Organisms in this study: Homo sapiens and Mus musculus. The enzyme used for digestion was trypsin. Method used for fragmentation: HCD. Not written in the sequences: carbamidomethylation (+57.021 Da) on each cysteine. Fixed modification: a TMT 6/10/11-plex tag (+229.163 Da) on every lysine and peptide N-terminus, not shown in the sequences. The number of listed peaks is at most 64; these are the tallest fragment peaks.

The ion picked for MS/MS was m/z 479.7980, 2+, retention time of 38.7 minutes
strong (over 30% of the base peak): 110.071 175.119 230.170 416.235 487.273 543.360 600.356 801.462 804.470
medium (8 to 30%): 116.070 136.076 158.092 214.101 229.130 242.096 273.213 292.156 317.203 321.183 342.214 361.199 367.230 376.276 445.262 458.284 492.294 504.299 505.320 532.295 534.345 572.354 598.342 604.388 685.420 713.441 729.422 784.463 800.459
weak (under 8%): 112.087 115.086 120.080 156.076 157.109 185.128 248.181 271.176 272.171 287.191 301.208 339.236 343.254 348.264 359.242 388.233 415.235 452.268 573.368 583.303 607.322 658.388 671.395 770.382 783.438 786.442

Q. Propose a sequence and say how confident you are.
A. ADAILAR
Certainty: good, 85%
Lower-ranked matches: ADALLAR (speculative, 15%)
These differ only by I and L, which have the same mass.

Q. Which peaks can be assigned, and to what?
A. y1+ (175.119), b4+ (600.356), whole tag (230.170), b2+ (416.235), b3+ (487.273), y5+ (543.360), b5+ (713.441), y1-NH3+ (158.092), y2-NH3+ (229.130), y3-NH3+ (342.214), y6-NH3++ (321.183), a1+ (273.213), b1+ (301.208), y6+ (658.388), y3+ (359.242), imm. R-NH3 (112.087), y1-H2O+ (157.109)

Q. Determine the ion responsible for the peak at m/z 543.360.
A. At m/z 543.360: y5+, corresponding to the last 5 residues (AILAR), charge 1+.

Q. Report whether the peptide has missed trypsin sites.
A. Zero missed sites.